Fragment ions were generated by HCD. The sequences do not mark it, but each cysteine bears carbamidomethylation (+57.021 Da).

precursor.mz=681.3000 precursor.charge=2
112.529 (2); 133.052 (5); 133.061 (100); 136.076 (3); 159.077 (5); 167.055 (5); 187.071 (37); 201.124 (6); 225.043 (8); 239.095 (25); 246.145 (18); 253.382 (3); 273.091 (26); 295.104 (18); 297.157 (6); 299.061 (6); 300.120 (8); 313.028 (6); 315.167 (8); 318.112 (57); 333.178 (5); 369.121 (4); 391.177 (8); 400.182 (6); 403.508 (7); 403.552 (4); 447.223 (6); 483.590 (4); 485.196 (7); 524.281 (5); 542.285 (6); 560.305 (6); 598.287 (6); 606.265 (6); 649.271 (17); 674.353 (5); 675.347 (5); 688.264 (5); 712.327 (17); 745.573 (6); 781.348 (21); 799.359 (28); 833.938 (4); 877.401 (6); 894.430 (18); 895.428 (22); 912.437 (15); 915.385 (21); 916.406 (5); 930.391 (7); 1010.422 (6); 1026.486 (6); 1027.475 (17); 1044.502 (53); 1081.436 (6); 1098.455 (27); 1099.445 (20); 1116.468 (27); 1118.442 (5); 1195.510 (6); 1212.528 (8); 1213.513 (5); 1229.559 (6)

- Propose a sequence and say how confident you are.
  DAMPSDANLNSIN (confidence 90%)

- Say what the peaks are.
  y1	133.06
b3	318.11
y10	1044.50
b2	187.07
b11-H2O	1098.46
b11	1116.47
b9	915.39
b11-NH3	1099.45
y2	246.15
y10-NH3	1027.48
y3-H2O	315.17
b12-NH3	1212.53
internal PSD	300.12
internal SI	201.12
y5	560.31
b12	1229.56
y10-H2O	1026.49
y4	447.22
internal PSDANL	598.29
b7	688.26
y3	333.18
y6	674.35
a2	159.08

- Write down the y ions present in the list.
  y1, y2, y3, y4, y5, y6 and y10.